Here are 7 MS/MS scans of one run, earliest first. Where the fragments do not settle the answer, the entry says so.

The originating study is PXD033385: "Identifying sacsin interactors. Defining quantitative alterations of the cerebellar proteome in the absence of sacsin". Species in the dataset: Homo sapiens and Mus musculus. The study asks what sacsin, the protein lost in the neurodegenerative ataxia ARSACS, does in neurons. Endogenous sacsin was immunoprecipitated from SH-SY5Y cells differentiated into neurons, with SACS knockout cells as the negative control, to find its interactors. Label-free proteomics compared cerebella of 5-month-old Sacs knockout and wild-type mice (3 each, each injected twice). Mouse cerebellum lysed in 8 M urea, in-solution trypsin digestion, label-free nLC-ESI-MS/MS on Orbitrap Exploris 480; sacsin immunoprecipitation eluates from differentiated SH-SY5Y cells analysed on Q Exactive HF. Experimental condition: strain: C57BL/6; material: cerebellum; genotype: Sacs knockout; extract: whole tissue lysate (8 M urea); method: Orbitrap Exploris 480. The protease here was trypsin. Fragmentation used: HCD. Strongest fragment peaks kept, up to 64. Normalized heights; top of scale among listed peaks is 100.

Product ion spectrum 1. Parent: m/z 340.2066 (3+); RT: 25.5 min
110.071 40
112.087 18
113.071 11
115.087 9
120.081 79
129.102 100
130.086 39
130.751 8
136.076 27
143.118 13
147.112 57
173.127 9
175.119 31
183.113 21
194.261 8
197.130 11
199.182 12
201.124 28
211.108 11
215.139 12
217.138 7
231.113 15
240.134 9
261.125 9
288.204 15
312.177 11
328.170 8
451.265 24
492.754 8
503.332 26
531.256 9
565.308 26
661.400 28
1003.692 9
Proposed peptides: no peptide assigned

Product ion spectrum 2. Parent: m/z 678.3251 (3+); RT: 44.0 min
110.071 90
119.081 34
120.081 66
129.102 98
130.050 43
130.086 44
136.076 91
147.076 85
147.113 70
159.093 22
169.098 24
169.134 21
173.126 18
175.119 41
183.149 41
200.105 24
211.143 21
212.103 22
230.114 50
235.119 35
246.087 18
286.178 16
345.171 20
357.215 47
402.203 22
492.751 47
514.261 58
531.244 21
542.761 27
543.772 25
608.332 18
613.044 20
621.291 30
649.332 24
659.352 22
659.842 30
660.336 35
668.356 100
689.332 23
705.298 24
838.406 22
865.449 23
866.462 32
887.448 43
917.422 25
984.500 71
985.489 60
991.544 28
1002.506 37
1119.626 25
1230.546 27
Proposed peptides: no peptide assigned

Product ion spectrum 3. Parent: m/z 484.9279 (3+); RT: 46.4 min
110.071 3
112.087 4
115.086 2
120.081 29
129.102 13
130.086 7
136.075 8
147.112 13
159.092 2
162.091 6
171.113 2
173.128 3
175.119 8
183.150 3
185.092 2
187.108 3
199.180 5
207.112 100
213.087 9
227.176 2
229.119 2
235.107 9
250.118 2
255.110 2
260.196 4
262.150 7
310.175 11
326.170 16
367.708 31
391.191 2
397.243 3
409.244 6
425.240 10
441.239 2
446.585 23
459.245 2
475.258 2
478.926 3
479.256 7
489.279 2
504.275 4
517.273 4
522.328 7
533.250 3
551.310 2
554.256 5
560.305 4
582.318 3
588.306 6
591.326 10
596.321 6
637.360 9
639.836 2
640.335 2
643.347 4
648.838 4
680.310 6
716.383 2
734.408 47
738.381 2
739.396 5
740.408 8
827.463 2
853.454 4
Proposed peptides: {"DRGFGFIRLESR": "firm, 99%"}
Fragment ions: immonium F 120.081, y11³⁺ 446.585, y10²⁺ 591.326, y1 175.119, parent-NH3³⁺ 479.256, y2 262.150, b6 680.310, b10²⁺ 596.321, y4 504.275, y5-NH3 643.347, immonium R-NH3 112.087, parent-H2O³⁺ 478.926, y10-H2O²⁺ 582.318, b5 533.250, b11²⁺+i 640.335, b11²⁺ 639.836, b2-NH3 255.110, y8²⁺ 489.279, b8²⁺ 475.258, y3 391.191

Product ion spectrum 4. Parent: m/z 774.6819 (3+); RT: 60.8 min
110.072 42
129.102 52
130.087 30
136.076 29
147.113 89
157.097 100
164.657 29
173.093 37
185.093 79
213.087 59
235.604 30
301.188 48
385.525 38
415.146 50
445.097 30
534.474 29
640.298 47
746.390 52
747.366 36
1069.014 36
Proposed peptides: no peptide assigned

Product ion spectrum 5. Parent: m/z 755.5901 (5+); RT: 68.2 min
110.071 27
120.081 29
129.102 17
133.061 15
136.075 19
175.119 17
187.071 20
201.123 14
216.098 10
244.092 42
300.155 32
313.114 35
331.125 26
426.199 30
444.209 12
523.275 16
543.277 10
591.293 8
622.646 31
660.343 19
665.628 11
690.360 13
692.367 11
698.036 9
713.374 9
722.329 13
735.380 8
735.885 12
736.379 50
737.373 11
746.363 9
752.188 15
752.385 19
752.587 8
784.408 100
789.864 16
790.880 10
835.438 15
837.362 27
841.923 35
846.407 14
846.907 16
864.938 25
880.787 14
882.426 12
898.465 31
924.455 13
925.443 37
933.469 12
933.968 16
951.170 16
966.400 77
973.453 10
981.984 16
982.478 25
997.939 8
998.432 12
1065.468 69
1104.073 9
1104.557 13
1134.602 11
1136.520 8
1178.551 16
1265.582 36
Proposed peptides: {"IRADAYFSPIHSQLEHLLDPSSFTGRAPQQVHR": "good, 90%"}
Fragment ions: y14²⁺ 784.408, b19³⁺ 736.379, y15²⁺ 841.923, y16²⁺ 898.465, b16³⁺ 622.646, immonium F 120.081, immonium H 110.071, b15²⁺ 864.938, parent-NH3⁵⁺+i 752.385, b17³⁺ 660.343, immonium Y 136.075, y1 175.119, b16²⁺+i 933.968, y14³⁺ 523.275, parent-NH3⁵⁺ 752.188, y23³⁺ 880.787, b8 924.455, b6 690.360, b16²⁺ 933.469, y13²⁺ 735.885, y12²⁺ 692.367, b10 1134.602, b18³⁺ 698.036, b19²⁺ 1104.073, parent-NH3⁵⁺+2i 752.587
Probable second peptide in the scan: DQSLVEDMDAMVR, charge 2, m/z 754.84; its peaks: b2 244.092, b3 331.125, b4 444.209, b5 543.277, y5 591.293, y6 722.329, y7 837.362, y8 966.400, y9 1065.468, y10 1178.551, y11 1265.582

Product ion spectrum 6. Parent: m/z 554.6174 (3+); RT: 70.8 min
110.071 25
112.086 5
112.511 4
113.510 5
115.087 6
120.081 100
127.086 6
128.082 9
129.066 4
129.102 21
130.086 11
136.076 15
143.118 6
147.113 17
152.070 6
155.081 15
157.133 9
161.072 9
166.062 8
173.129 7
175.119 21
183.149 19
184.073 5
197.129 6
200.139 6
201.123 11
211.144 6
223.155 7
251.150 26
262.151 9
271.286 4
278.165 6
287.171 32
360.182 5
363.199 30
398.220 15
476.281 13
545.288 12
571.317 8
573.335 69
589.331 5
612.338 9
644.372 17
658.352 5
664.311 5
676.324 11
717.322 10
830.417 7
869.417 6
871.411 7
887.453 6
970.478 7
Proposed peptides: unknown

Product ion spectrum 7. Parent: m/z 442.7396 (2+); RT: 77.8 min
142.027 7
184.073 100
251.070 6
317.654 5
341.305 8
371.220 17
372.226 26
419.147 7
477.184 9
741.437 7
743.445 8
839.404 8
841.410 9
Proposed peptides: unknown